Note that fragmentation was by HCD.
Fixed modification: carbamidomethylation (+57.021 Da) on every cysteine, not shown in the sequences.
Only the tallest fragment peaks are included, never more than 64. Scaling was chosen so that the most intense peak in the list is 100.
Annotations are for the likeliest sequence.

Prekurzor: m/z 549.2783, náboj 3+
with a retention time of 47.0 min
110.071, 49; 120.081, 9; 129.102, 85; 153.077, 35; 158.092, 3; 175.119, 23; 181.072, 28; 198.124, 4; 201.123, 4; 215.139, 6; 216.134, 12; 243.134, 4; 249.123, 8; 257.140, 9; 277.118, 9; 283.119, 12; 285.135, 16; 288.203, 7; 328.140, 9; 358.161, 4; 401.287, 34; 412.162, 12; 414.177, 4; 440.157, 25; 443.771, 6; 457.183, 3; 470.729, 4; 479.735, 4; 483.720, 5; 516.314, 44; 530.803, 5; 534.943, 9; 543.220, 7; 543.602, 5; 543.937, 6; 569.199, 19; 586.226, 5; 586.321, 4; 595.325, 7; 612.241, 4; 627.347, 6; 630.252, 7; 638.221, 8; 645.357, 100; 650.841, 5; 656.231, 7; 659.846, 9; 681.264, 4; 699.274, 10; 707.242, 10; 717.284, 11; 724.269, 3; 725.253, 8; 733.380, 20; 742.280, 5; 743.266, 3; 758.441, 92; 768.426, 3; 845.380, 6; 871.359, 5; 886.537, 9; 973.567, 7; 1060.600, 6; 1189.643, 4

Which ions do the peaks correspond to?
immonium H at 110.071 | immonium F at 120.081 | a_1 at 153.077 | y_1-NH3 at 158.092 | y_1 at 175.119 | b_1 at 181.072 | int(SK-H2O) at 198.124 | int(LE-CO) at 215.139 | int(SK) at 216.134 | int(LE) at 243.134 | int(FE-CO) at 249.123 | int(FE) at 277.118 | y_2 at 288.203 | b_2 at 328.140 | int(LED) at 358.161 | y_3 at 401.287 | y_7++ at 443.771 | b_3 at 457.183 | y_4 at 516.314 | y_9++ at 530.803 | precursor-NH3+++ at 543.602 | precursor-NH3+++ iso1 at 543.937 | b_4 at 586.226 | y_10-H2O++ at 586.321 | y_10++ at 595.325 | y_5-H2O at 627.347 | y_5 at 645.357 | y_11-H2O++ at 650.841 | y_11++ at 659.846 | y_12++ at 733.380 | b_6-H2O at 742.280 | y_6 at 758.441 | b_7-NH3 at 871.359 | y_7 at 886.537 | y_8 at 973.567 | y_9 at 1060.600 | y_10 at 1189.643

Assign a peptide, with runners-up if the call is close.
[Carbamyl]-HFEESSKLEDLLR
Probability: 99%
Could also be: none

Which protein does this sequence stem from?
X-ray repair cross-complementing protein 6 (XRCC6, P12956), residues 232 to 244.

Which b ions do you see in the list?
b1, b2, b3 and b4.